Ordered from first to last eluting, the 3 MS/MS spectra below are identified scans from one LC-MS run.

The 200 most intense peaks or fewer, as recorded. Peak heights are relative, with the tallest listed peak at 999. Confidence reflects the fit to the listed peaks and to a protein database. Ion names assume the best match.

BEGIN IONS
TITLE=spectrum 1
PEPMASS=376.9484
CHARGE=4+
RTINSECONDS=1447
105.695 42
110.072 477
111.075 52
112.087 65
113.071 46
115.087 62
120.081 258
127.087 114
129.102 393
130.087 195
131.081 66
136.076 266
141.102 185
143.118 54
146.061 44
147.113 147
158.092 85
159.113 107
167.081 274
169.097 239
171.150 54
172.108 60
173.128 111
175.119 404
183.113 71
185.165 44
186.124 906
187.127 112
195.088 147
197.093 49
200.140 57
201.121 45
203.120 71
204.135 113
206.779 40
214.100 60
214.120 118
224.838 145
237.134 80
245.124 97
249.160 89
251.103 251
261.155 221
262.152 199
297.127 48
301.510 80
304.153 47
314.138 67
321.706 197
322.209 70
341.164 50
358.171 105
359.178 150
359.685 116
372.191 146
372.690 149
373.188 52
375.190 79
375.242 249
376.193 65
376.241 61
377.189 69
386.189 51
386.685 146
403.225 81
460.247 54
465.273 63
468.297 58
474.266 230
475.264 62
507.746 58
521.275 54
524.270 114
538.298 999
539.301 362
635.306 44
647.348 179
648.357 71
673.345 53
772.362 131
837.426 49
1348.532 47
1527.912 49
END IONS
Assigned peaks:
m/z 110.072: imm H
m/z 111.075: imm H isotope
m/z 129.102: y_1-H2O
m/z 130.087: y_1-NH3
m/z 131.081: y_3++
m/z 147.113: y_1
m/z 186.124: y_2-H2O
m/z 187.127: y_2-H2O isotope
m/z 204.135: y_2
m/z 261.155: y_3
m/z 341.164: b_3-H2O
m/z 358.171: y_4-NH3
m/z 359.178: b_3
m/z 372.690: prec-NH3++++
m/z 386.189: b_7-H2O++
m/z 386.685: b_7-NH3++
m/z 474.266: y_5
m/z 475.264: y_5 isotope
m/z 507.746: b_9-NH3++
m/z 524.270: y_10++
m/z 772.362: b_7-NH3
ID: QMVVHGHIEVNGGK 0.90
Modifications: none | Precursor mass error: +1.9 ppm | Species: Streptomyces peucetius

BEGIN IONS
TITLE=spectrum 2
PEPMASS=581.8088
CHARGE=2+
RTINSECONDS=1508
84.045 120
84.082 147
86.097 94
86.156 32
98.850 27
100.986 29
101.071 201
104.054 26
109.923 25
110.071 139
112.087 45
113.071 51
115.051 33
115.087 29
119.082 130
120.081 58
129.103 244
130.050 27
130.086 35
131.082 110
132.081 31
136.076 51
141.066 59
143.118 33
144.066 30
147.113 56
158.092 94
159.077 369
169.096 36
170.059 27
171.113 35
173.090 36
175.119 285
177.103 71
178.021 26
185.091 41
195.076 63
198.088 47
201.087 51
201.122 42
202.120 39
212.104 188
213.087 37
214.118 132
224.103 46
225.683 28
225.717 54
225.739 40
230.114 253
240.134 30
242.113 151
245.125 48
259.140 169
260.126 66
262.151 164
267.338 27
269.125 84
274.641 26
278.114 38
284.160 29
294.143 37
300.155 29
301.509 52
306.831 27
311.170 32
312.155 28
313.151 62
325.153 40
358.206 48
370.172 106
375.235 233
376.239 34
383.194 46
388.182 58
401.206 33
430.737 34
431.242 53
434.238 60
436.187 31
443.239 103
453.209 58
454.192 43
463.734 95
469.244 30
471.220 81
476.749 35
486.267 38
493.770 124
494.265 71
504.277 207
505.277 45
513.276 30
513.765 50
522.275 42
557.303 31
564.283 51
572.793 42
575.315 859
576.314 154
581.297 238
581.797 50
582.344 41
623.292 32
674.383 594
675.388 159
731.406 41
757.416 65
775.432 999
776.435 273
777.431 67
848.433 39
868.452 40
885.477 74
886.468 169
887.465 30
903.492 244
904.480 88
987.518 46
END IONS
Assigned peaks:
m/z 84.045: imm E-H2O
m/z 86.097: imm L/I
m/z 101.071: imm Q
m/z 112.087: imm R-NH3
m/z 131.082: a_2
m/z 141.066: b_2-H2O
m/z 143.118: internal-VA-CO
m/z 158.092: y_1-NH3
m/z 159.077: b_2
m/z 171.113: internal-VA
m/z 173.090: internal-AE-CO
m/z 175.119: y_1
m/z 201.087: internal-AE
m/z 201.122: internal-TV
m/z 202.120: internal-TQ-CO
m/z 212.104: internal-TQ-H2O
m/z 230.114: internal-TQ
m/z 242.113: b_3-H2O
m/z 245.125: y_2-NH3
m/z 260.126: b_3
m/z 262.151: y_2
m/z 300.155: internal-VAE
m/z 358.206: y_3-NH3
m/z 370.172: b_4-H2O
m/z 375.235: y_3
m/z 376.239: y_3 isotope
m/z 388.182: b_4
m/z 401.206: internal-TVAE
m/z 443.239: y_8-H2O++
m/z 471.220: b_5-H2O
m/z 486.267: y_4-H2O
m/z 493.770: y_9-H2O++
m/z 494.265: y_9-NH3++
m/z 504.277: y_4
m/z 505.277: y_4 isotope
m/z 522.275: y_10-H2O++
m/z 557.303: y_5-H2O
m/z 575.315: y_5
m/z 576.314: y_5 isotope
m/z 674.383: y_6
m/z 675.388: y_6 isotope
m/z 757.416: y_7-H2O
m/z 775.432: y_7
m/z 776.435: y_7 isotope
m/z 885.477: y_8-H2O
m/z 886.468: y_8-NH3
m/z 887.465: y_8-NH3 isotope
m/z 903.492: y_8
m/z 987.518: y_9-NH3
ID: TGTQTVAEISR 0.99
Modifications: none | Precursor mass error: +3.5 ppm

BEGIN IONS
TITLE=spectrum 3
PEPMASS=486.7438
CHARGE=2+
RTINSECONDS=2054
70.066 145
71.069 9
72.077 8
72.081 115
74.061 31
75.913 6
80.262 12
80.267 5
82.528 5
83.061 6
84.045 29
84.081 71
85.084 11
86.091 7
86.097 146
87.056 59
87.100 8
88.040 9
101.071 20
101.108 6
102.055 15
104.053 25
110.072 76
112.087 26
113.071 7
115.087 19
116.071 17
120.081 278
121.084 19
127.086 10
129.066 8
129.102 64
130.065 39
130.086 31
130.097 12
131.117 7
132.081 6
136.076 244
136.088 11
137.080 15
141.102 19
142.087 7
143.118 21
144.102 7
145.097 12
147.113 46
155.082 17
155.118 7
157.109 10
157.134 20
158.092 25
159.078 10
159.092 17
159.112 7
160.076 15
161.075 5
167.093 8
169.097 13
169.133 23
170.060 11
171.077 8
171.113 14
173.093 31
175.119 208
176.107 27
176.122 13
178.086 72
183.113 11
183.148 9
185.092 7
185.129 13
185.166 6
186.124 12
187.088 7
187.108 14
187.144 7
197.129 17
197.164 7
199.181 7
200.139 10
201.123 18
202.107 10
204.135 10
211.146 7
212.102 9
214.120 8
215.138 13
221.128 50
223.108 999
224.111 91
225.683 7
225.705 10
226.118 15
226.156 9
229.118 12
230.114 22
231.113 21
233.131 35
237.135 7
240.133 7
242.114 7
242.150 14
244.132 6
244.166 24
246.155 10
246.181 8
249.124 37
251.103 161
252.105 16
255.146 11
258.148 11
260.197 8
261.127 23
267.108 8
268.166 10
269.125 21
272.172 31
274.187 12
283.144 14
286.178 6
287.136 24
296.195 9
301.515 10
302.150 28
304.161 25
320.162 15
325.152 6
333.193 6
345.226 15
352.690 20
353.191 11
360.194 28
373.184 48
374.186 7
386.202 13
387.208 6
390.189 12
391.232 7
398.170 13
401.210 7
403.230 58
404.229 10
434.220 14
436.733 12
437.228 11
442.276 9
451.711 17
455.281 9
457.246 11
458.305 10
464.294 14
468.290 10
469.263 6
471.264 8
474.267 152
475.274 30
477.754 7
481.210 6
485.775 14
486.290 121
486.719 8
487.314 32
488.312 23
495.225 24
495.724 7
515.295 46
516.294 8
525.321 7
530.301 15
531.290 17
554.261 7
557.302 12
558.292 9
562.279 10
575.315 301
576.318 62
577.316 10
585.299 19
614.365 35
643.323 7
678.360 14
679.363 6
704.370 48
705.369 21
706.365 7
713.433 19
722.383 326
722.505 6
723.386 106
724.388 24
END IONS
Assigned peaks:
m/z 72.081: imm V
m/z 74.061: imm T
m/z 84.045: imm E-H2O
m/z 102.055: imm E
m/z 112.087: imm R-NH3
m/z 120.081: imm F
m/z 121.084: imm F isotope
m/z 136.076: imm Y
m/z 137.080: imm Y isotope
m/z 143.118: internal-AV-CO
m/z 145.097: internal-TA-CO
m/z 155.082: internal-TA-H2O
m/z 157.109: y_1-H2O
m/z 158.092: y_1-NH3
m/z 171.113: internal-AV
m/z 173.093: internal-TA
m/z 175.119: y_1
m/z 176.122: y_1 isotope
m/z 201.123: internal-VE-CO
m/z 221.128: internal-FT-CO
m/z 223.108: a_2
m/z 224.111: a_2 isotope
m/z 229.118: internal-VE
m/z 231.113: internal-FT-H2O
m/z 249.124: internal-FT
m/z 251.103: b_2
m/z 252.105: b_2 isotope
m/z 287.136: y_2-NH3
m/z 302.150: internal-FTA-H2O
m/z 304.161: y_2
m/z 320.162: internal-FTA
m/z 352.690: y_6-H2O++
m/z 353.191: y_6-H2O++ isotope
m/z 386.202: y_3-NH3
m/z 387.208: y_3-NH3 isotope
m/z 398.170: b_3
m/z 403.230: y_3
m/z 404.229: y_3 isotope
m/z 434.220: y_7-H2O++
m/z 457.246: y_4-NH3
m/z 474.267: y_4
m/z 475.274: y_4 isotope
m/z 481.210: b_4-H2O
m/z 557.302: y_5-H2O
m/z 558.292: y_5-NH3
m/z 575.315: y_5
m/z 576.318: y_5 isotope
m/z 577.316: y_5 2nd isotope
m/z 704.370: y_6-H2O
m/z 705.369: y_6-H2O isotope
m/z 722.383: y_6
m/z 723.386: y_6 isotope
m/z 724.388: y_6 2nd isotope
ID: SYFTAVER 0.99
Modifications: none | Precursor mass error: +1.9 ppm | Species: Streptomyces peucetius

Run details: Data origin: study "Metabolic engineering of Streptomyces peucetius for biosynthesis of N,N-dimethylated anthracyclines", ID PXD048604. The analysed material came from Streptomyces peucetius subsp. caesius. Biomass lysed in SDS buffer, chloroform-methanol precipitation, RapiGest, DTT/iodoacetamide, trypsin digestion, StageTip C18 desalting; nanoLC (HSS T3 C18) on Q Exactive HF, positive DDA, MaxQuant LFQ. Proteins were proteolysed with trypsin. Acquisition details: instrument Q Exactive HF, fragmentation HCD.